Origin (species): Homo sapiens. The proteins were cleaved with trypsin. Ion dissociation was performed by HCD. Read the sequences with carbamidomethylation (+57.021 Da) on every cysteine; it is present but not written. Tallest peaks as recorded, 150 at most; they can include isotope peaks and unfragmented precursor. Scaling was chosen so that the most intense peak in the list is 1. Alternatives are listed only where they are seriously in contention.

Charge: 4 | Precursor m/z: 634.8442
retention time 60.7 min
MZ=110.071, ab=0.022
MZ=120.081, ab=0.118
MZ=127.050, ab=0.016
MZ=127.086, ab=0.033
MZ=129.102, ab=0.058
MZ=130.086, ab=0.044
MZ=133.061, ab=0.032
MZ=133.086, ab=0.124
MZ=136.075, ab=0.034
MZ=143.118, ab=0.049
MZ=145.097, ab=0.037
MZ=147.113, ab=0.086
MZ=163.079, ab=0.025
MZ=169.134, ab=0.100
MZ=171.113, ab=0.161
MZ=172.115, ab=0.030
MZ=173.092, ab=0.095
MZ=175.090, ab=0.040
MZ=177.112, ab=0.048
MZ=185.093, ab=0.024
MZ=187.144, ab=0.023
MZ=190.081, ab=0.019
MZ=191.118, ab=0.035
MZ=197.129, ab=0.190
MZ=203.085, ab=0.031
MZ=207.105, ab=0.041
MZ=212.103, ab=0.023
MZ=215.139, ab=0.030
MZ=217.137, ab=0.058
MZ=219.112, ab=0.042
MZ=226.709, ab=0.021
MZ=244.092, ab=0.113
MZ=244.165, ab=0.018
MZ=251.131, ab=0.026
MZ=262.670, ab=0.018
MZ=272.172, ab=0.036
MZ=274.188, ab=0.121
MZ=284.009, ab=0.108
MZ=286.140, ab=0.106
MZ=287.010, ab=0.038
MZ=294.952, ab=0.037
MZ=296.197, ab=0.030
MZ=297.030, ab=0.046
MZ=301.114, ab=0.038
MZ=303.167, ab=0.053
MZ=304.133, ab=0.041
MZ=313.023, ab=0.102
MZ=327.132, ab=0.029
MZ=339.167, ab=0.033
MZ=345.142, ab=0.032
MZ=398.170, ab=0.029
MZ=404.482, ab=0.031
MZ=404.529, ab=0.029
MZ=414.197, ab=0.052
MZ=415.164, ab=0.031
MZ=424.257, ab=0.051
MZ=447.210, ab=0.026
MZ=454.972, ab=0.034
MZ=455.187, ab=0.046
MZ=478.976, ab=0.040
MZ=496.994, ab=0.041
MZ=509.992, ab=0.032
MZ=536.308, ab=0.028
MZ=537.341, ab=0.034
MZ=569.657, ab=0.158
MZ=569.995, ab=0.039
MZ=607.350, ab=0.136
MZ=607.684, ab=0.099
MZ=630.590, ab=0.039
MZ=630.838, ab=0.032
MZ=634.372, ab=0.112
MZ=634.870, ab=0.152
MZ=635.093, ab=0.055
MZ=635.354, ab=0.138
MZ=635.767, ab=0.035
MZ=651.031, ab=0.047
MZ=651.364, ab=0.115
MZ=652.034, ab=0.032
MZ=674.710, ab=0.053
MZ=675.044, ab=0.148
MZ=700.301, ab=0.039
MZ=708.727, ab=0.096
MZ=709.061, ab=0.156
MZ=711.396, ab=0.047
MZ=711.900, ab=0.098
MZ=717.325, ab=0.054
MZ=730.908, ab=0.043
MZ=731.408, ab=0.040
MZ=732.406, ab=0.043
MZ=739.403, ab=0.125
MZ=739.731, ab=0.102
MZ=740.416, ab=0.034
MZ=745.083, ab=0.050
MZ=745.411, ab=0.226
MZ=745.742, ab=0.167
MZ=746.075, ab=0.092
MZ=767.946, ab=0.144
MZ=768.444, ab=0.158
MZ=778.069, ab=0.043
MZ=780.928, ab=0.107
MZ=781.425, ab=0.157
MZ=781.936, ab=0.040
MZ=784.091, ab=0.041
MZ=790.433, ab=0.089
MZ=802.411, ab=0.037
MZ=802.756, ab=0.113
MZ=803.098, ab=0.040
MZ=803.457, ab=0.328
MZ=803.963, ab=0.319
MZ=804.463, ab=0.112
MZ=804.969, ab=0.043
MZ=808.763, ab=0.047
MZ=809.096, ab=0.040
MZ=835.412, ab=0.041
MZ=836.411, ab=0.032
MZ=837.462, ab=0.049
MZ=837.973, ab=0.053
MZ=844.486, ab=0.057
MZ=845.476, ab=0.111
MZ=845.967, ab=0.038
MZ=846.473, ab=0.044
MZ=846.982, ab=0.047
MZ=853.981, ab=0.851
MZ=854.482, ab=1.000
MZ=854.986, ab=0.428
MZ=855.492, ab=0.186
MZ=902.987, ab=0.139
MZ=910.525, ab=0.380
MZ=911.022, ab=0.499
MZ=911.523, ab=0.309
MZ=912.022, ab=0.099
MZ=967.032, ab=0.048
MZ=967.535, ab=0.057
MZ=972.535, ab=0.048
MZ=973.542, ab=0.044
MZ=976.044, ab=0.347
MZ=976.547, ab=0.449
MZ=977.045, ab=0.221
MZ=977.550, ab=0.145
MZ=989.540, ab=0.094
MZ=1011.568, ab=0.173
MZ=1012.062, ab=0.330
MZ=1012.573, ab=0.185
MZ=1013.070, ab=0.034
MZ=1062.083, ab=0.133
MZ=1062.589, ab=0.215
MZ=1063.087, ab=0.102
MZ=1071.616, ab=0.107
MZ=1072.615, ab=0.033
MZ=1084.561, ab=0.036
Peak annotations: 147.11 is y1 +K; 711.40 is y12 2+; 767.95 is y13 2+ +I; 803.46 is y14 2+ +A; 853.98 is y15 2+ +T; 569.66 is y15 3+; 910.53 is y16 2+ +I; 607.35 is y16 3+; 976.04 is y17 2+ +M; 651.03 is y17 3+; 1011.57 is y18 2+ +A; 674.71 is y18 3+; 1062.08 is y19 2+ +T; 171.11 is b2 +LG; 286.14 is b3 +D; 414.20 is b4 +Q; 717.33 is b7 +TAM; 129.10 is y1-H2O; 130.09 is y1-NH3; 845.48 is y15-NH3 2+; 967.03 is y17-H2O 2+; 700.30 is b7-NH3; 1012.06 is b19-H2O 2+; 143.12 is a2; 630.59 is precursor-NH3 4+; 301.11 is internal GDQ; 304.13 is internal TAM; 327.13 is internal DQT-H2O; 345.14 is internal DQT; 120.08 is immonium F; 172.12 is b2 M+1; 570.00 is y15 3+ M+1; 607.68 is y16 3+ M+1; 630.84 is precursor-NH3 4+ M+1; 768.44 is y13 2+ M+1; 803.96 is y14 2+ M+1; 804.46 is y14 2+ M+2; 804.97 is y14 2+ M+3; 854.48 is y15 2+ M+1; 854.99 is y15 2+ M+2; 855.49 is y15 2+ M+3; 911.02 is y16 2+ M+1; 911.52 is y16 2+ M+2; 912.02 is y16 2+ M+3; 967.54 is y17-H2O 2+ M+1; 976.55 is y17 2+ M+1; 977.05 is y17 2+ M+2; 977.55 is y17 2+ M+3; 1062.59 is y19 2+ M+1; 1063.09 is y19 2+ M+2
Suggested sequence: LGDQTAMITAILQSRLARTSFDK, probability 99%
Chemical formula: C109H186N32O35S
Theoretical neutral mass: 2535.3479 Da
Precursor mass error: -0.1 ppm
Matched intensity: 58%
Cleavages seen: 11 of 22
Stretches of unproven order: L1-G2, L12-D22
Probably co-isolated: PVVQITLQDVR (2+, m/z 634.37): 197.13 is b2; 274.19 is y2; 296.20 is b3; 424.26 is b4; 537.34 is b5; 731.41 is y6; 844.49 is y7; 1071.62 is y9